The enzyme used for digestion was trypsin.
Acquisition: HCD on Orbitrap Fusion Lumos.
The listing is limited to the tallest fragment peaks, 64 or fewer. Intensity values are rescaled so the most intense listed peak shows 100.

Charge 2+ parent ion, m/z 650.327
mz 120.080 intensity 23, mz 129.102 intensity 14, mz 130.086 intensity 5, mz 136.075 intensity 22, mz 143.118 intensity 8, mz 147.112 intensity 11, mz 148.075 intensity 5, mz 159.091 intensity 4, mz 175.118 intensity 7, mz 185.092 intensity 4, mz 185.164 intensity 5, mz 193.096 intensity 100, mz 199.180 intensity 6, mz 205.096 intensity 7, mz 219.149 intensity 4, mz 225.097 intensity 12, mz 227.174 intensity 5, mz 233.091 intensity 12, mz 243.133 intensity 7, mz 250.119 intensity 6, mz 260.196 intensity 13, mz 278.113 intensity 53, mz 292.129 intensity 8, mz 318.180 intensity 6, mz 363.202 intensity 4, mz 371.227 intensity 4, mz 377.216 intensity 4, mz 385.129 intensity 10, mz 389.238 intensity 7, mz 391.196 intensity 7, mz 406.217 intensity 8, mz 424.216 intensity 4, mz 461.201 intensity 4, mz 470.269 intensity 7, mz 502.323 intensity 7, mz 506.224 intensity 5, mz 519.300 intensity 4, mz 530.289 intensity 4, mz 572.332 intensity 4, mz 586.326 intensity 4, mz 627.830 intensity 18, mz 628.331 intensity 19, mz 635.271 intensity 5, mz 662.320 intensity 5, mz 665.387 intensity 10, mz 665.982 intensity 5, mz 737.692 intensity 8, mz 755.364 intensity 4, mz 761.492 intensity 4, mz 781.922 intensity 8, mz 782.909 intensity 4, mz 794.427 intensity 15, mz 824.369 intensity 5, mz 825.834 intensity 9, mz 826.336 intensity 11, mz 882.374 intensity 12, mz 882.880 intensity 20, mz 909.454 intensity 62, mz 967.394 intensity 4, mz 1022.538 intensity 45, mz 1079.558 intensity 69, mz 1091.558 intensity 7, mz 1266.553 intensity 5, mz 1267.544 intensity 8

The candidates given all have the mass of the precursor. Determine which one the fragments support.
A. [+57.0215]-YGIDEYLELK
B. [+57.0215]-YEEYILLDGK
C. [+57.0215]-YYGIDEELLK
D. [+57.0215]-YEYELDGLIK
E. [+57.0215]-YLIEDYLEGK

[+57.0215]-YGIDEYLELK, listed as A. Matched b and y ions per candidate: 13 for A, 2 for B, 4 for C, 3 for D and 2 for E.

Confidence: strong, 85%
Labelled peaks:
129.102	y1-H2O
130.086	y1-NH3
136.075	Y immonium
147.112	y1
193.096	a1
243.133	int LE
250.119	a2
260.196	y2
278.113	b2
363.202	a3
371.227	y3-H2O
389.238	y3
391.196	b3
502.323	y4
506.224	b4
635.271	b5
665.387	y5
794.427	y6
909.454	y7
1022.538	y8
1079.558	y9